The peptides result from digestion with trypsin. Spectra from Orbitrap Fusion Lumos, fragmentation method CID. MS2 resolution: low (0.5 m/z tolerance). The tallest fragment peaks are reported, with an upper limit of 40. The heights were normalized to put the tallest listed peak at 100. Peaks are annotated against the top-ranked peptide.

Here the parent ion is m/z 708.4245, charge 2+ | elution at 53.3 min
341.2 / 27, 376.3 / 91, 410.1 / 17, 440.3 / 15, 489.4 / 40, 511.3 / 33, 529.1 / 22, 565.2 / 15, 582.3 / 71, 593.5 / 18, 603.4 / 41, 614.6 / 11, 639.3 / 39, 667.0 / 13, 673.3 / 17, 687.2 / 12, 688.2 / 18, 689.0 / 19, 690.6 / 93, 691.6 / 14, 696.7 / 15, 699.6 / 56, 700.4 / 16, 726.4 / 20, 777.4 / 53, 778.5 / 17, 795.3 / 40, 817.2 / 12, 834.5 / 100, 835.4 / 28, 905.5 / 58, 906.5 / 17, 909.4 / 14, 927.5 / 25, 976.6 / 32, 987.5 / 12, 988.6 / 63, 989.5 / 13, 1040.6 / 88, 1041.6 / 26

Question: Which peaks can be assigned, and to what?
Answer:
- 376.3: y1
- 489.4: y2
- 603.4: y3
- 690.6: y4
- 777.4: y5
- 834.5: y6
- 905.5: y7
- 976.6: y8
- 341.2: b3
- 440.3: b4
- 511.3: b5
- 582.3: b6
- 639.3: b7
- 726.4: b8
- 927.5: b10
- 1040.6: b11
- 673.3: y4-NH3
- 593.5: y10-H2O++
- 565.2: b6-NH3
- 909.4: b10-H2O
- 699.6: p-H2O++
- 691.6: y4 isotope
- 778.5: y5 isotope
- 835.4: y6 isotope
- 906.5: y7 isotope
- 1041.6: b11 isotope

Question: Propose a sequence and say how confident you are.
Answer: VIQVAAGSSNLK[+229.1629] (0.99)

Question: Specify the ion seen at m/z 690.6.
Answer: The peak at m/z 690.6 is the ion y4, which here means the last 4 residues (SNLK), charge 1+.